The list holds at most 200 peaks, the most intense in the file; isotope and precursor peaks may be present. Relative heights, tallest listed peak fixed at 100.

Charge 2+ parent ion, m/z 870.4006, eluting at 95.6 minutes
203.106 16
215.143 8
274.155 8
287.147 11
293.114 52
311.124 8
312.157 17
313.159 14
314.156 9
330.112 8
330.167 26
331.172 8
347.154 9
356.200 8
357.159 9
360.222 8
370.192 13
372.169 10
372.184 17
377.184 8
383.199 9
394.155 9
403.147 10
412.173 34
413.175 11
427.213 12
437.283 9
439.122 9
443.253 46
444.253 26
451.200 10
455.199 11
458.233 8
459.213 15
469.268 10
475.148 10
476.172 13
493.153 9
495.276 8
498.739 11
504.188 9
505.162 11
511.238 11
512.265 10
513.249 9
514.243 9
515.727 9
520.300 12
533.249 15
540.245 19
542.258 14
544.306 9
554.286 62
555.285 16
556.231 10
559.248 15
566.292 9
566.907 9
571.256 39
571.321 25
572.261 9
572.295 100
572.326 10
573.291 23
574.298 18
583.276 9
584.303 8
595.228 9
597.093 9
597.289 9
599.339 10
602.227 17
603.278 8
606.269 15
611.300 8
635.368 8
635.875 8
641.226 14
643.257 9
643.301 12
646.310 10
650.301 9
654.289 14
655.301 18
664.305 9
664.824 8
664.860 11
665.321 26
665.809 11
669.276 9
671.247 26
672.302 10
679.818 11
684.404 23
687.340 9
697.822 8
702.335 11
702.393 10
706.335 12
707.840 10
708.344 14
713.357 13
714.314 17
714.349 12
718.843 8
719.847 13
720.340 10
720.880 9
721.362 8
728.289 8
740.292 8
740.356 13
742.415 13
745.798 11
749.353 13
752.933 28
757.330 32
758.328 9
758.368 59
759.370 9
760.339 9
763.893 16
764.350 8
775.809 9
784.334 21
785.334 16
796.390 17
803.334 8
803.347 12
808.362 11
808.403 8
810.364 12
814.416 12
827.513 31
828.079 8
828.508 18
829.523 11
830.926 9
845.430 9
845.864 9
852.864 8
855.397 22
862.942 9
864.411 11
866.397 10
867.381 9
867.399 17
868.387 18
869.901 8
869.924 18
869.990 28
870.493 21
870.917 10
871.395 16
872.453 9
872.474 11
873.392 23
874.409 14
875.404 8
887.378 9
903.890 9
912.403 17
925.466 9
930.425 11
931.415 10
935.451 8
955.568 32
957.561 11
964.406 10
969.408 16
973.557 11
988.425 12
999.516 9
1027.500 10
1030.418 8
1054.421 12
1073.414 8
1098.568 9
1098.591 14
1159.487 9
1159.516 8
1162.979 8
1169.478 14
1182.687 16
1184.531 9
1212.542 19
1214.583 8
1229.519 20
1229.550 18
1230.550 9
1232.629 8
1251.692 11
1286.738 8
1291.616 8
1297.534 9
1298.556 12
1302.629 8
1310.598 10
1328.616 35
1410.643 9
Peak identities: y2-18 at 293.114 | y2 at 311.124 | b3-18 at 312.157 | b3 at 330.167 | b3 iso1 at 331.172 | int GPMA at 357.159 | y3-18 at 394.155 | y3 at 412.173 | y3 iso1 at 413.175 | b4 at 443.253 | b4 iso1 at 444.253 | y4 at 511.238 | b5-18 at 554.286 | b5-18 iso1 at 555.285 | b5 at 572.295 | b6-18 at 740.356 | b6 at 758.368 | b6 iso1 at 759.370 | y7 at 810.364 | b7-18 at 855.397 | y8 at 867.399 | b7 at 873.392 | b8-18 at 912.403 | b8 at 930.425 | y9-18 at 964.406 | b11 at 1229.550 | b11 iso1 at 1230.550 | y11 at 1297.534 | b12-18 at 1310.598 | b12 at 1328.616 | y12 at 1410.643
Best hit: SIELEWDGPMAVTEY
Reliability: 99%
Also possible: n/a
Chemical formula: C78H114N16O27S; Theoretical neutral mass: 1738.7760 Da; Mass error: +6.1 ppm; Matched intensity: 26%; Backbone bonds with an ion: 9 of 14; From protein: Tenascin-R (TNR, Q92752); Protein's organism: Homo sapiens; Observed mass: 1738.787 Da; Termini: one end was not made by the enzyme; Residues whose order the peaks leave open: S1-E3, P9-A11, E14-Y15

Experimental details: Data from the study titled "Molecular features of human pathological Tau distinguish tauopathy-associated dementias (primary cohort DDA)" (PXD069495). The analysed material came from Homo sapiens. Sample details: material: cerebral cortex; clinical group: chronic traumatic encephalopathy; extract: sarkosyl-insoluble fraction. The enzyme used for digestion was trypsin. Instrument for these spectra: timsTOF Pro.